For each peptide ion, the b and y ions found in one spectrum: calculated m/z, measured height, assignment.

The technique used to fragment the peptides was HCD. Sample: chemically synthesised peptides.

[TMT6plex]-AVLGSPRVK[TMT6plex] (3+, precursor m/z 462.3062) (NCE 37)
301.207 29 b1
364.753 16 y4(2+)
376.276 100 y1
400.276 49 b2
436.779 12 y6(2+)
455.787 21 b7(2+)
475.344 55 y2
493.321 10 y7(2+)
513.360 23 b3
542.856 33 y8(2+)
570.381 55 b4
657.413 33 b5
872.552 11 y6
985.636 5 y7

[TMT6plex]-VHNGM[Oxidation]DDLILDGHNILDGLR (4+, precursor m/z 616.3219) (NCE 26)
175.119 9 y1
233.652 6 b2(2+)
290.674 28 b3(2+)
319.185 38 b4(2+)
329.239 3 b1
345.224 47 y3
392.702 34 b5(2+)
450.216 31 b6(2+)
460.251 12 y4
466.298 41 b2
469.264 12 y8(2+)
497.775 100 y9(2+)
507.729 66 b7(2+)
554.942 38 b13(3+)
555.289 50 y10(2+)
564.271 84 b8(2+)
573.336 81 y5
580.340 6 b3
592.956 78 b14(3+)
620.813 44 b9(2+)
630.651 34 b15(3+)
637.362 3 b4
668.373 56 y12(2+)
677.355 6 b10(2+)
686.420 34 y6
706.688 31 b17(3+)
724.915 25 y13(2+)
734.869 56 b11(2+)
763.380 16 b12(2+)
782.428 28 y14(2+)
800.462 59 y7
839.942 41 y15(2+)
913.459 16 y16(2+)
941.970 19 y17(2+)
994.543 6 y9
1088.039 3 b18(2+)
1109.570 9 y10

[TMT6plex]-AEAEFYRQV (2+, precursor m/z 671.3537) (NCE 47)
118.086 3 y1
246.145 3 y2
301.207 25 b1
402.246 21 y3
430.250 47 b2
501.287 43 b3
548.785 3 b7(2+)
565.309 4 y4
630.330 100 b4
712.378 8 y5
777.398 28 b5
841.420 1 y6
912.457 9 y7
940.461 6 b6
1041.500 2 y8

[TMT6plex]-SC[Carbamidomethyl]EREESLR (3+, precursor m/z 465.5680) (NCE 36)
175.119 100 y1
375.235 30 y3
381.692 13 b4(2+)
395.214 18 y6(2+)
446.213 23 b5(2+)
477.233 22 b2
504.278 27 y4
510.735 31 b6(2+)
554.251 47 b7(2+)
606.275 22 b3
610.793 22 b8(2+)